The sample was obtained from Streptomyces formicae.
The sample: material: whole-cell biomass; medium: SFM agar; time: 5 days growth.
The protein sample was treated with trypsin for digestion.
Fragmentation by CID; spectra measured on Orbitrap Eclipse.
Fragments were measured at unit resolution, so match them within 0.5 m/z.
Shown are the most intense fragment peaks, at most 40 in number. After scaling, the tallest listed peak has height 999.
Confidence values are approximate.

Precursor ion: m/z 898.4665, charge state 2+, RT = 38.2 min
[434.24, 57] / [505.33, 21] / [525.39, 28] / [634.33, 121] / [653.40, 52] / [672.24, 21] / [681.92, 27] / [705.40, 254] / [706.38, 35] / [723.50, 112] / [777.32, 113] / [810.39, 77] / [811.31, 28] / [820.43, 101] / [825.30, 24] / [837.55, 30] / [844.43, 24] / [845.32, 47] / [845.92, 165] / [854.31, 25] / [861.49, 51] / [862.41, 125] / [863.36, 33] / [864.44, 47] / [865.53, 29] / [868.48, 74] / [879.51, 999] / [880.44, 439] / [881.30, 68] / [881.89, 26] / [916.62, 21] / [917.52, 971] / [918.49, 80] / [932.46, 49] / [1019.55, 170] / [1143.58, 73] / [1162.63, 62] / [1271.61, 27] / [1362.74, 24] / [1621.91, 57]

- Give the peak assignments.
  525.39 -> y4, 653.40 -> y5 +Q, 879.51 -> y7 +PE, 1162.63 -> y10 +APD, 1362.74 -> y12 +AE, 681.92 -> y12 2+, 434.24 -> b1 +[TMTpro]-E, 505.33 -> b2 +A, 634.33 -> b3 +E, 705.40 -> b4 +A, 917.52 -> b6 +PD, 1143.58 -> b8 +PE, 1271.61 -> b9 +Q, 1621.91 -> b12 +PPR, 861.49 -> y7-H2O, 862.41 -> y7-NH3, 706.38 -> b4 iso1, 863.36 -> y7-NH3 iso1, 880.44 -> y7 iso1, 918.49 -> b6 iso1

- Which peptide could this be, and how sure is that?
  [TMTpro]-EAEAPDPEQPPRR
ID confidence: near certain
Competing matches: none found

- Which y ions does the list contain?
  y4, y5, y7, y10 and y12.

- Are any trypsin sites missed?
  n = 1; after R12.

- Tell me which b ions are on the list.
  b1, b2, b3, b4, b6, b8, b9 and b12.